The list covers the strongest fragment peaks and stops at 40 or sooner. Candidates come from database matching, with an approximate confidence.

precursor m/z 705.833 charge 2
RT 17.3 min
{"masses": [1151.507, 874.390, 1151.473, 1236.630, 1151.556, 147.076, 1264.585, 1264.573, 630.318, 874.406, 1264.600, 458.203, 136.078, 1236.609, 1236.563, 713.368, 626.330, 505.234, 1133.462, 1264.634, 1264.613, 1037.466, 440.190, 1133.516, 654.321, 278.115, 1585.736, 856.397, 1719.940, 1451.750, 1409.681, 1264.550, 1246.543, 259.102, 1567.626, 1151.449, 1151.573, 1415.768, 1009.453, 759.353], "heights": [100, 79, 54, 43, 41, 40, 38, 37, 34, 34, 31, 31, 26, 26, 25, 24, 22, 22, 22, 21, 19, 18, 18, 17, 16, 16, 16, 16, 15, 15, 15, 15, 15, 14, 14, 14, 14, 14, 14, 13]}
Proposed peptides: {"EDGRTLSDYNIQ": "99%"}
PTMs: none; Share of listed intensity explained: 44%; Measured neutral mass: 1409.651 Da; Residues the ladder does not order: E1-R4, T5-S7
Matched peaks: 147.076 (y1), 458.203 (b4), 759.353 (b7), 874.390 (b8), 1037.466 (b9), 1151.507 (b10), 1264.585 (b11), 440.190 (b4-H2O), 654.321 (b6-H2O), 856.397 (b8-H2O), 1133.462 (b10-H2O), 1246.543 (b11-H2O), 1009.453 (a9), 278.115 (int. YN), 136.078 (Imm-Y)

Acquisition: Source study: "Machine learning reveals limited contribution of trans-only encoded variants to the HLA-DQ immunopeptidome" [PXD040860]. Organism(s): Homo sapiens. Proteolytic digestion was not part of the sample preparation. The mass spectrometer was TripleTOF 5600.